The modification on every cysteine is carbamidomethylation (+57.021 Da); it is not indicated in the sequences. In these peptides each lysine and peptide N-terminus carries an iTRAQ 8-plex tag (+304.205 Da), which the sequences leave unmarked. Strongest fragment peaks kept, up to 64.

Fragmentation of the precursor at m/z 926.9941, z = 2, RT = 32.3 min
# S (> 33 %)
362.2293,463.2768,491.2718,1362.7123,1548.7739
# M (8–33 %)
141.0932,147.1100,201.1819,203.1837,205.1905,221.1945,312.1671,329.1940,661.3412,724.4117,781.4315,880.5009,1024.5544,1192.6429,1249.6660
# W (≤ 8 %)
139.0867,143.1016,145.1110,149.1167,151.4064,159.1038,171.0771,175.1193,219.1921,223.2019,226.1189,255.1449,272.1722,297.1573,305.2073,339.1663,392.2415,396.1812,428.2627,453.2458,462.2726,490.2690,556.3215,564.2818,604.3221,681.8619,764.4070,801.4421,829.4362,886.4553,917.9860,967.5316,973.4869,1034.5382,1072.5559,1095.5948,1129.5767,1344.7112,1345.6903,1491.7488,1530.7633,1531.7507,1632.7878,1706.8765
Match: GEP[Oxidation]GPAGSVGPAGAVGPR
Confidence: good, 90%
Competing matches: nothing close
Modifications: oxidation on P3 | Precursor mass error: -0.5 ppm | Explained intensity: 71% | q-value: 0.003 | Protein match: Alpha2 chain of type I collagen (COL1A2, A0A1S7J1Y9) | Location: 979-996
Peak identities: y16 = 1362.7123, b2 = 491.2718, b1 = 362.2293, a2 = 463.2768, y9 = 781.4315, y12 = 1024.5544, y14 = 1192.6429, y3-NH3 = 312.1671, y15 = 1249.6660, y10 = 880.5009, b4 = 661.3412, y8 = 724.4117, y3 = 329.1940, y11 = 967.5316, y2-NH3 = 255.1449, y17 = 1491.7488, y1 = 175.1193, y16-NH3 = 1345.6903, b9 = 1072.5559, y9-NH3 = 764.4070, precursor-H2O^2 = 917.9860, y16^2 = 681.8619, b3 = 604.3221, b10 = 1129.5767, b6 = 829.4362, y6 = 556.3215, y4 = 428.2627, int. GPA = 226.1189, y13 = 1095.5948, y2 = 272.1722, int. P[Oxidation]GPA = 339.1663, b8 = 973.4869, int. P[Oxidation]G = 171.0771, int. PAGAVG = 453.2458, a6 = 801.4421, b7 = 886.4553, y16-H2O = 1344.7112, int. PAGA = 297.1573

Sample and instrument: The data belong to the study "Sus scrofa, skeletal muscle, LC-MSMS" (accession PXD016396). The sample derives from Sus scrofa domesticus. The sample: run type: fraction series; strain: Duroc x Landrace x Large White crossbred; material: longissimus dorsi skeletal muscle; multiplexed diets: control (1.31% lysine), lysine deficiency (0.83% lysine), lysine rescue, pooled reference; fraction: 12. For digestion, trypsin was used. Instrument and fragmentation method: Orbitrap Fusion, HCD.